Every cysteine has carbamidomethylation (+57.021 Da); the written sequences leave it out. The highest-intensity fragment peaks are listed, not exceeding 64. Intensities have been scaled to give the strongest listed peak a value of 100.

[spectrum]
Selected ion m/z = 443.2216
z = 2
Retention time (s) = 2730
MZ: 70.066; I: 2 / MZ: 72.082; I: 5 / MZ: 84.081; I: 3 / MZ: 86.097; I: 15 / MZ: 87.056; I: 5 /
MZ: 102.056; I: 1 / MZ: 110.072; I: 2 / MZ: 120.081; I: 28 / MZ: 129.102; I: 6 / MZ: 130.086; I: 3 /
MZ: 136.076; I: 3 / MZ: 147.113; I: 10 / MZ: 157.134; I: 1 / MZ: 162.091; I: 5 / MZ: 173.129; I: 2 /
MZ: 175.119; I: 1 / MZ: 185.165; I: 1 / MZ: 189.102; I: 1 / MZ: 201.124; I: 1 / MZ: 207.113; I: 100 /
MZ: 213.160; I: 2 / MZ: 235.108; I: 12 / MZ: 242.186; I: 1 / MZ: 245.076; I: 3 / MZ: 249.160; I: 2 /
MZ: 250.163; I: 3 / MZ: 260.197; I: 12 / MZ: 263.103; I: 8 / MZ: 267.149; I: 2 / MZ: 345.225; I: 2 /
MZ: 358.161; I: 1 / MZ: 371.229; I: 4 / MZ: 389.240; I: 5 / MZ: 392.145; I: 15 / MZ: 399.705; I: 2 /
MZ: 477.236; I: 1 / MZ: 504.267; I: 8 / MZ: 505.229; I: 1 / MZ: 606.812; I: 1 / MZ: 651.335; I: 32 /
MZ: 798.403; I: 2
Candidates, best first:
1. SFFDELK (confident)
Theoretical neutral mass: 884.4280 Da | Backbone bonds with an ion: 6 of 6 | Species: Photorhabdus laumondii | Precursor neutral mass: 884.429 Da
Fragment ions:
| m/z | ion |
|---|---|
| 207.113 | a2+ |
| 651.335 | y5+ |
| 120.081 | Imm-F |
| 86.097 | Imm-L/I |
| 392.145 | FDE internal |
| 260.197 | y2+ |
| 235.108 | b2+ |
| 147.113 | y1+ |
| 504.267 | y4+ |
| 263.103 | FD internal |
| 129.102 | y1-H2O+ |
| 389.240 | y3+ |
| 371.229 | y3-H2O+ |
| 130.086 | y1-NH3+ |
| 84.081 | Imm-K-NH3 |
| 245.076 | DE internal |
| 399.705 | y6++ |
| 798.403 | y6+ |
| 242.186 | y2-H2O+ |
| 505.229 | FDEL internal |
| 358.161 | DEL internal |
| 102.056 | Imm-E |

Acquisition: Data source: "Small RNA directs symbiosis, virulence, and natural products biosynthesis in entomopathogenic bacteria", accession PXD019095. The sample under study is from Photorhabdus laumondii. Digestion was done with trypsin. Mass spectrometer used: Q Exactive.